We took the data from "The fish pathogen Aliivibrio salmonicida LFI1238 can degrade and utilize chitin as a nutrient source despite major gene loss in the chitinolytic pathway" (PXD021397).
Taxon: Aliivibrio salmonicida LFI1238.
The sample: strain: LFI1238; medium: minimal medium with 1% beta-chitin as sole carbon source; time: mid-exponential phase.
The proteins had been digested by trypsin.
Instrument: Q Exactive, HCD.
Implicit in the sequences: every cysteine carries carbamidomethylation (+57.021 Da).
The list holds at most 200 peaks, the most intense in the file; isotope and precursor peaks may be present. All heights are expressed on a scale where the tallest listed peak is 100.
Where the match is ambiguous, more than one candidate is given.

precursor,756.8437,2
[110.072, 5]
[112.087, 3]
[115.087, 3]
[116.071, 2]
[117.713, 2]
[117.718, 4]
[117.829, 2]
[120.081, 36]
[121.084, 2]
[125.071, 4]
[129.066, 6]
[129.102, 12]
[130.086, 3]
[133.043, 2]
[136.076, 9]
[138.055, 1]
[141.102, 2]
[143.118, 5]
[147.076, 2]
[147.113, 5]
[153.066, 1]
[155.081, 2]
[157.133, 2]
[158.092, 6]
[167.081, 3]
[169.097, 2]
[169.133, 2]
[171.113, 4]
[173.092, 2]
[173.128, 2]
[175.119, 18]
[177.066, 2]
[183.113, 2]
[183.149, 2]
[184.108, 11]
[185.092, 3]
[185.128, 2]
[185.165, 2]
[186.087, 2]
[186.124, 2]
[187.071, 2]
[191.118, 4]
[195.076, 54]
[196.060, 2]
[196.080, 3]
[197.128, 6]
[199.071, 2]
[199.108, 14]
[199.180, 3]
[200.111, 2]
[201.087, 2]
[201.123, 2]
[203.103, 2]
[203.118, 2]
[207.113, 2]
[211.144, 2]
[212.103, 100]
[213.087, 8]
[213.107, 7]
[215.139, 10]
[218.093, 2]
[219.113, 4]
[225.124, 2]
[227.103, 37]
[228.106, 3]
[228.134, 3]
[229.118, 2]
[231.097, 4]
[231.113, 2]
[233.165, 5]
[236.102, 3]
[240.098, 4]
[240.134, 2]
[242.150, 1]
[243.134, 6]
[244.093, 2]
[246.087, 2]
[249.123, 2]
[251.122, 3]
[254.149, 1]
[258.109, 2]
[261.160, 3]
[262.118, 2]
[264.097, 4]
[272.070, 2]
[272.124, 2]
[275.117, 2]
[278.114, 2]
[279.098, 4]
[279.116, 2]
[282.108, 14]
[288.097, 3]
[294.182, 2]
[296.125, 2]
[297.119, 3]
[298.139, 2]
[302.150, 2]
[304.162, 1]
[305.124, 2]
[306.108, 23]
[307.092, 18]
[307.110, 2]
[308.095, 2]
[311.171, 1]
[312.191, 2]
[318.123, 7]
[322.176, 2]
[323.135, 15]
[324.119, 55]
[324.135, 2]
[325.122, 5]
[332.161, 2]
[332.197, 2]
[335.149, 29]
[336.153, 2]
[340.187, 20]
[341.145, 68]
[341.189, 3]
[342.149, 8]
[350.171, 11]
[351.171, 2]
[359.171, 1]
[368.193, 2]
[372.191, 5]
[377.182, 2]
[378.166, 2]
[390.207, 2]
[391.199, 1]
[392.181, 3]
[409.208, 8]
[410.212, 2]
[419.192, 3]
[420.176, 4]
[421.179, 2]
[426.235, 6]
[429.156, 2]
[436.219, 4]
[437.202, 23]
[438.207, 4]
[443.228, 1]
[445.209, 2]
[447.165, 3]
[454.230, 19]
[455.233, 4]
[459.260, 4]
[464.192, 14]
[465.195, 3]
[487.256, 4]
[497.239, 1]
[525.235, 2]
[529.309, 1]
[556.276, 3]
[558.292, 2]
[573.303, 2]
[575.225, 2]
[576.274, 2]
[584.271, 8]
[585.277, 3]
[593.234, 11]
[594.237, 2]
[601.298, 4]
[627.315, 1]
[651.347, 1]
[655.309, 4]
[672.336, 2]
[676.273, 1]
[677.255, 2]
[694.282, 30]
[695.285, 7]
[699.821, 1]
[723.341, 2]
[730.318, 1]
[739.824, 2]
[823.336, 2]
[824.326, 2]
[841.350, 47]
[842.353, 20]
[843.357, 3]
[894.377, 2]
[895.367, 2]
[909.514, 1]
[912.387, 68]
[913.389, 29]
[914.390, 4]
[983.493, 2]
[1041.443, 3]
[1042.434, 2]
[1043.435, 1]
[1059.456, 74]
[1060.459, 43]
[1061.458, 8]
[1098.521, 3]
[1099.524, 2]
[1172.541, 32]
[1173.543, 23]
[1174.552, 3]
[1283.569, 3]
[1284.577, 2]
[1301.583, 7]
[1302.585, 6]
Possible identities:
  NPELFAFTEECR: 0.99
Calculated monoisotopic mass: 1511.6715 Da
Backbone bonds with an ion: 11 of 11
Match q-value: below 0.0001
Taxon: Aliivibrio salmonicida
Neutral mass: 1511.673 Da
Order taken from the database: none
Annotation:
112.087 → imm. R-NH3
120.081 → imm. F
121.084 → imm. F isotope
133.043 → imm. C(cam)
158.092 → y1-NH3
175.119 → y1
184.108 → a2
191.118 → internal-FA-CO
195.076 → b2-NH3
196.080 → b2-NH3 isotope
199.108 → internal-PE-CO
200.111 → internal-PE-CO isotope
203.103 → internal-TE-CO
212.103 → b2
213.087 → internal-TE-H2O
213.107 → b2 isotope
215.139 → internal-EL-CO
219.113 → internal-FA
225.124 → internal-EL-H2O
227.103 → internal-PE
228.106 → internal-PE isotope
231.097 → internal-TE
231.113 → internal-FT-H2O
233.165 → internal-LF-CO
243.134 → internal-EL
249.123 → internal-FT
261.160 → internal-LF
318.123 → y2-NH3
322.176 → internal-PEL-H2O
323.135 → b3-H2O
324.119 → b3-NH3
324.135 → b3-H2O isotope
325.122 → b3-NH3 isotope
332.197 → internal-LFA
335.149 → y2
336.153 → y2 isotope
340.187 → internal-PEL
341.145 → b3
341.189 → internal-PEL isotope
342.149 → b3 isotope
378.166 → internal-FTE
426.235 → a4
436.219 → b4-H2O
437.202 → b4-NH3
438.207 → b4-NH3 isotope
447.165 → y3-NH3
454.230 → b4
455.233 → b4 isotope
464.192 → y3
465.195 → y3 isotope
487.256 → internal-PELF
558.292 → internal-PELFA
573.303 → a5
575.225 → y4-H2O
584.271 → b5-NH3
585.277 → b5-NH3 isotope
593.234 → y4
594.237 → y4 isotope
601.298 → b5
655.309 → b6-NH3
672.336 → b6
676.273 → y5-H2O
677.255 → y5-NH3
694.282 → y5
695.285 → y5 isotope
699.821 → y11 2+
823.336 → y6-H2O
824.326 → y6-NH3
841.350 → y6
842.353 → y6 isotope
843.357 → y6 2nd isotope
894.377 → y7-H2O
895.367 → y7-NH3
912.387 → y7
913.389 → y7 isotope
914.390 → y7 2nd isotope
1041.443 → y8-H2O
1042.434 → y8-NH3
1043.435 → y8-NH3 isotope
1059.456 → y8
1060.459 → y8 isotope
1061.458 → y8 2nd isotope
1172.541 → y9
1173.543 → y9 isotope
1174.552 → y9 2nd isotope
1283.569 → y10-H2O
1284.577 → y10-H2O isotope
1301.583 → y10
1302.585 → y10 isotope